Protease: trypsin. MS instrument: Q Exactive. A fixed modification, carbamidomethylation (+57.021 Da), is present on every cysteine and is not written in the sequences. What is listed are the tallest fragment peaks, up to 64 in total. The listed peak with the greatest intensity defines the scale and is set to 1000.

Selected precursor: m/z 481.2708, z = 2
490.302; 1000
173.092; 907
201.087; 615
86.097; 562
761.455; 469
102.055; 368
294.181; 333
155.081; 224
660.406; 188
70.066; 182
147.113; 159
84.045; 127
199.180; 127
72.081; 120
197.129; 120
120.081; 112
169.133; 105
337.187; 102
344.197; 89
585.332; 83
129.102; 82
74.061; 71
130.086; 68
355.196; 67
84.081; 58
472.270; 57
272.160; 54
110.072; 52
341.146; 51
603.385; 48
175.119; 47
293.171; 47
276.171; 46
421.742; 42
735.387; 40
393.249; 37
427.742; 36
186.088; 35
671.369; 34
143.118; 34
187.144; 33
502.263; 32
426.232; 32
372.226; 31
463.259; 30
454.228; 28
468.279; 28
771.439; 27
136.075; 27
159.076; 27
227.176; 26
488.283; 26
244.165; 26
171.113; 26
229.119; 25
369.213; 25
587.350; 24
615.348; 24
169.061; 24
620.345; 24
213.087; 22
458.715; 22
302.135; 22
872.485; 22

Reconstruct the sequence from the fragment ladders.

The precursor at m/z 481.2708 with charge 2+ has a neutral mass of 960.527 Da.

y-ion series, C-terminus onward, starting at 19.018 (water plus a proton):
y1 147.113: +128.095 = K
y2 294.181: +147.068 = F
y3 393.249: +99.068 = V
y4 490.302: +97.053 = P
y5 603.385: +113.083 = L/I
y6 660.406: +57.021 = G
y7 761.455: +101.049 = T
Going from the last y ion to the whole peptide (MH+): 200.08 = a gap, perhaps A + E

b ladder from the N-terminus, baseline proton = 1.007:
b2 201.087: +200.080 = a gap, perhaps A + E
b3 302.135: +101.048 = T

Combined: (200.080 Da)TGLPVFK. These steps give only the mass of each gap. Read L as L or I.

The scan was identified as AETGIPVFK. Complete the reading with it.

Gap 200.080 -> AE (200.080)
The whole peptide comes to 960.528 Da, against 960.527 measured.

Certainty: 99%
Peaks accounted for: 147.113 = y1; 294.181 = y2; 393.249 = y3; 490.302 = y4; 603.385 = y5; 660.406 = y6; 761.455 = y7; 201.087 = b2; 302.135 = b3; 129.102 = y1-18; 130.086 = y1-17; 276.171 = y2-18; 372.226 = y7-18^2; 872.485 = y8-18; 341.146 = b4-18; 454.228 = b5-18; 173.092 = a2; 472.270 = p-18^2; 143.118 = GI-28 internal; 159.076 = TG internal; 169.133 = PV-28 internal; 171.113 = GI internal; 197.129 = PV internal; 272.160 = TGI internal; 344.197 = PVF internal; 369.213 = TGIP internal; 70.066 = imm. P; 72.081 = imm. V; 74.061 = imm. T; 84.045 = imm. E-18; 84.081 = imm. K-17; 86.097 = imm. L/I; 102.055 = imm. E; 120.081 = imm. F